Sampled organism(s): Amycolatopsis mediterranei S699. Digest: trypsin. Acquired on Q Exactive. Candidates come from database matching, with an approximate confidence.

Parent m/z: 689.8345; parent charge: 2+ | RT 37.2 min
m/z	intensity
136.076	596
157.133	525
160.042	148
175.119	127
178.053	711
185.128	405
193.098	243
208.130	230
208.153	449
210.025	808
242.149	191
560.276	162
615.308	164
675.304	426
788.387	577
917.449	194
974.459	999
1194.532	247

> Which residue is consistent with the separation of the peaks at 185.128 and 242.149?
The gap comes to 57.021. The residue that fits is glycine (G), residue mass 57.021.

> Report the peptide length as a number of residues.
Peptide length = 13 residues.

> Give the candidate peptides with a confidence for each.
- ALGYGELDAEANR [99%]

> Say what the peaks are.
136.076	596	immonium Y
157.133	525	a2
160.042	148	unknown
175.119	127	y1
178.053	711	unknown
185.128	405	b2
193.098	243	unknown
208.130	230	unknown
208.153	449	unknown
210.025	808	unknown
242.149	191	b3
560.276	162	y5
615.308	164	unknown
675.304	426	y6
788.387	577	y7
917.449	194	unknown
974.459	999	y9
1194.532	247	y11

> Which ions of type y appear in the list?
y1, y5, y6, y7, y9 and y11.

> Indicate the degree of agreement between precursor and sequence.
The computed m/z is 689.8335; the error is therefore +1.4 ppm.

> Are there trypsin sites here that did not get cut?
The peptide contains none.

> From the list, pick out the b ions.
b2 and b3.